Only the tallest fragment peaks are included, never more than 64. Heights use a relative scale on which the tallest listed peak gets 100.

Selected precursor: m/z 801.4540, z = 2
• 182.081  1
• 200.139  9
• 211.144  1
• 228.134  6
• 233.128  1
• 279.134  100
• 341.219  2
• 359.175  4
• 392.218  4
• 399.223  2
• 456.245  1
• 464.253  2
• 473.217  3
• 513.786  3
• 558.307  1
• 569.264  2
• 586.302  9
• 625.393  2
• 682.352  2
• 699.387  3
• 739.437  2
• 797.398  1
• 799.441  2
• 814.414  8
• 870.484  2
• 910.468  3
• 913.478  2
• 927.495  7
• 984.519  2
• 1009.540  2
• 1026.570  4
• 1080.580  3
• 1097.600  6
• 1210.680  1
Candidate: NIMNLIDIVAIIPY
How sure: low
Close rivals: NIMNIIDIVAIIPY - low
Peak labels, taking the likeliest candidate: 182.081 [y1], 279.134 [y2], 392.218 [y3], 228.134 [b2], 359.175 [b3], 473.217 [b4], 586.302 [b5], 699.387 [b6], 814.414 [b7], 927.495 [b8], 1026.570 [b9], 1097.600 [b10], 1210.680 [b11], 910.468 [b8-NH3], 1009.540 [b9-NH3], 1080.580 [b10-NH3], 200.139 [a2], 558.307 [a5], 211.144 [internal IP], 341.219 [internal NLI], 399.223 [internal DIVA], 456.245 [internal NLID]

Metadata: Sample source (organism): Mus musculus. Sample details: material: brain. The proteins were cleaved with trypsin. The peptides were measured on Q Exactive.